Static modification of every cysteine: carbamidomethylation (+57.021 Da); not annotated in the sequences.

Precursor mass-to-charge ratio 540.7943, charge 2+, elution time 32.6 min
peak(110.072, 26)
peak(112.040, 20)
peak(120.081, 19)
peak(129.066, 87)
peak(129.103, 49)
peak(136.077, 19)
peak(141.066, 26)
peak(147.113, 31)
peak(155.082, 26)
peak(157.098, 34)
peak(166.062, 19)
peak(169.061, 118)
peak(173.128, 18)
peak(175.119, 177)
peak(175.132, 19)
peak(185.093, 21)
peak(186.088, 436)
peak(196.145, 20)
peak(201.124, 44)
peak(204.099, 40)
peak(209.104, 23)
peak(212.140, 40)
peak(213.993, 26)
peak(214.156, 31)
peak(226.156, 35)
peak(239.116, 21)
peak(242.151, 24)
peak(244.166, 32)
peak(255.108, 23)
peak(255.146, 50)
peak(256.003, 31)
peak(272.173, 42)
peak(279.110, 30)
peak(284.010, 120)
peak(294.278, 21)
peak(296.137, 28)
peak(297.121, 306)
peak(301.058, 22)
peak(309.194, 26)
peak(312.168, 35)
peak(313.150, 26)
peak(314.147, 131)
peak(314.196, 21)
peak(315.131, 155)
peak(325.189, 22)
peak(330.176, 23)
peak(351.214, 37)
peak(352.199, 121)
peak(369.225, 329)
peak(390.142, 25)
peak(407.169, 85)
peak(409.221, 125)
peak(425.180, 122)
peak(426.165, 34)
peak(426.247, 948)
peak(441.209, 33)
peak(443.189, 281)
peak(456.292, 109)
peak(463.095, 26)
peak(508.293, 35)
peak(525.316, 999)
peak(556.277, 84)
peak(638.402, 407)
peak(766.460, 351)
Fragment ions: y1 +R 175.119, y2 +P 272.173, y3 +P 369.225, y4 +G 426.247, y5 +V 525.316, y6 +I 638.402, y7 +Q 766.460, b3 +[+42.0106]-SGQ 315.131, b4 +Q 443.189, b5 +I 556.277, y2-NH3 255.146, y3-H2O 351.214, y3-NH3 352.199, y4-NH3 409.221, y5-NH3 508.293, b2-H2O 169.061, b3-H2O 297.121, b4-H2O 425.180, b4-NH3 426.165, internal VG-CO 129.103, internal GP 155.082, internal VG 157.098, internal GQ 186.088, internal QI-CO 214.156, internal QI 242.151, internal GQQ 314.147
Shortlist: {"[+42.0106]-SGQQIVGPPR": 0.99}
Modified residues: acetylation on the N-terminus
Molecular formula: C46H77N15O15
Theoretical neutral mass: 1079.5724 Da
Source protein: NSFL1 cofactor p47 (NSFL1C, Q9UNZ2)
Taxon: Homo sapiens
Neutral mass: 1079.574 Da
Stretches of unproven order: S1-Q3

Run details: Sample source (organism): Homo sapiens. The peptides come from proteins digested with trypsin. Method used for fragmentation: HCD.